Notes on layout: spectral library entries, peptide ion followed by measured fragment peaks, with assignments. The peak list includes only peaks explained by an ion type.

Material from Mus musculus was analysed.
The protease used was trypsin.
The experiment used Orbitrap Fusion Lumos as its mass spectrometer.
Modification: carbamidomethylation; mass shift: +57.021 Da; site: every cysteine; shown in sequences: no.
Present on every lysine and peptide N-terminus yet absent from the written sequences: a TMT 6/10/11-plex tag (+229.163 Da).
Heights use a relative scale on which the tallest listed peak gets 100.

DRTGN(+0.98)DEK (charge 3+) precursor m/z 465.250
230.1706	53	whole tag
251.1530	15	b2++
258.1555	23	RT internal
330.1879	8	b4++
345.1978	23	b1
376.2764	44	y1
387.7015	100	b5++
430.2052	7	RTGN(+0.98) internal
445.2148	29	b6++
484.2726	13	b2-NH3
487.3088	10	y2-H2O
505.3191	43	y2
509.7384	4	b7++
525.2760	8	y7++
585.3196	11	b3-NH3
620.3462	62	y3
642.3419	15	b4-NH3
659.3687	5	b4
735.3730	5	y4
757.3688	9	b5-NH3
774.3937	8	b5
792.3942	7	y5
872.3956	7	b6-NH3
889.4217	5	b6
Chance of being right: 99%

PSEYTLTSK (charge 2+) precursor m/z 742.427
136.0761	3	Y immonium
230.1706	100	whole tag
376.2768	14	y1
386.2609	3	a2
414.2558	7	b2
463.3086	9	y2
515.3036	6	a3
543.2986	11	b3
564.3564	11	y3
677.4406	7	y4
678.3667	3	a4
706.3618	8	b4
778.4894	4	y5
779.4189	3	a5
789.3969	3	b5-H2O
807.4106	10	b5
892.5010	3	a6
920.4926	6	b6
941.5508	5	y6
1021.5428	3	b7
Chance of being right: 99%